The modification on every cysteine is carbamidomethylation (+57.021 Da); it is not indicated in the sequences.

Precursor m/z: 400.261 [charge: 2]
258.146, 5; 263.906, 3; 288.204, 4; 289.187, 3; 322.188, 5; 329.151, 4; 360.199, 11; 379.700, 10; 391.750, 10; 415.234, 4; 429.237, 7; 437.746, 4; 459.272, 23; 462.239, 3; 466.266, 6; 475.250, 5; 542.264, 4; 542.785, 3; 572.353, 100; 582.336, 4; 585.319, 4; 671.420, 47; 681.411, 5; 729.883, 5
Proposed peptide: KVLVANR
Chance of being right: 98%
Could also be: none found
Molecular formula: C35H66N12O9 | Cleavages seen: 4 of 6 | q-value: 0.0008 | Observed mass: 798.507 Da
Fragment matches:
- 360.199: y3
- 391.750: precursor-17^2
- 459.272: y4
- 572.353: y5
- 671.420: y6

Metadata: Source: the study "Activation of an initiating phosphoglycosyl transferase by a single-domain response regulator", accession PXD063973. Taxon: Myxococcus xanthus DK 1622. Cleaved with trypsin. MS2 spectra: HCD, acquired on Orbitrap Exploris 480.